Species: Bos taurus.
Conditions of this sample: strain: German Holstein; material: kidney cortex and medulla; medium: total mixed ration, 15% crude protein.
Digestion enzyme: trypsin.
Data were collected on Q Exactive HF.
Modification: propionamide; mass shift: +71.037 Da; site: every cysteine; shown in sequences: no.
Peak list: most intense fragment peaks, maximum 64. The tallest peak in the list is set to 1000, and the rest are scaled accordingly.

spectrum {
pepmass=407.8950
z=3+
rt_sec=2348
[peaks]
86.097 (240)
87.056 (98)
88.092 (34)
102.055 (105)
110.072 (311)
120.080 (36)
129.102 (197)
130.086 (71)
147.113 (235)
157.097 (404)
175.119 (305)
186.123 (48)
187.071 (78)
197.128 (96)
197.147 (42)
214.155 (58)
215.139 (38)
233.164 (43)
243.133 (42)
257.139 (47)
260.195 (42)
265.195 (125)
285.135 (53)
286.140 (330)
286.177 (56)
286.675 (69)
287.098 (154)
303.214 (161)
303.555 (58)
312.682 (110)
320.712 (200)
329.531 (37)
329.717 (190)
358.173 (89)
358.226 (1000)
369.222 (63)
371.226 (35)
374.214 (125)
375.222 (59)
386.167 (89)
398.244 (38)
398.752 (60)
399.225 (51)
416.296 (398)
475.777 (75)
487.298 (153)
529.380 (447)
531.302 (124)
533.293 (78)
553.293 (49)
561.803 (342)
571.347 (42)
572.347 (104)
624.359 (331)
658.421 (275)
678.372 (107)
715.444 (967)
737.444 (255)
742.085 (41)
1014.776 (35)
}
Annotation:
imm(L/I) 86.097
imm(N) 87.056
imm(H) 110.072
a2 129.102
b2 157.097
y1 175.119
internal GDN 287.098
y5^2 312.682
a4 358.173
y6^2 369.222
y3 374.214
b4 386.167
y8^2 475.777
y4 487.298
y9^2 533.293
y10-NH3^2 553.293
y10^2 561.803
y5 624.359
y6 737.444
Match: VGDNVLHLAQR
Confidence: very high, 99%
Formula: C52H88N18O16; Calculated mass: 1220.6626 Da; Mass error: +0.5 ppm; Cleavages seen: 9 of 10; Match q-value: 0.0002; Source protein: Ferredoxin-2, mitochondrial (FDX2, Q05B51); Residues: 86-96; Protein's organism: Bos taurus; Order taken from the database: A9-Q10